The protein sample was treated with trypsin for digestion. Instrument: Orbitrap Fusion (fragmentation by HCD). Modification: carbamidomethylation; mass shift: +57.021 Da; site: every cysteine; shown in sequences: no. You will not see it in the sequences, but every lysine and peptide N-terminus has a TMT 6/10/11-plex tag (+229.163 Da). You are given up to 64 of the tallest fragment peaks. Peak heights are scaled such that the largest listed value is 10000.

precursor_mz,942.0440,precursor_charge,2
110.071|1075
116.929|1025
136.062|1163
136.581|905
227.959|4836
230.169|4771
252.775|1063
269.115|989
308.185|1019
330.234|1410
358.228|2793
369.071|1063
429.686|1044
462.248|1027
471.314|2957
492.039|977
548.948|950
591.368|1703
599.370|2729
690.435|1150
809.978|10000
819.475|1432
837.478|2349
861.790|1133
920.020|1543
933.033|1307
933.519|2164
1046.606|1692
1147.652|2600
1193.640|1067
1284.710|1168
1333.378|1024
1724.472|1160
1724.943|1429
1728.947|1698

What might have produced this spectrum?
{"QLQHTLNEVQSK": 0.99}

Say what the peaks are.
y3 591.368 | y4 690.435 | y5 819.475 | y6 933.519 | y7 1046.606 | y8 1147.652 | y9 1284.710 | b1 358.228 | b2 471.314 | b3 599.370 | b5 837.478 | b8 1193.640 | a1 330.234 | prec-H2O^2 933.033 | imm(H) 110.071 | tag ion 230.169

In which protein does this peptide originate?
Myosin heavy chain, muscle (Mhc, P05661), residues 1250 to 1261; the same sequence is also encoded elsewhere (other genes: 1).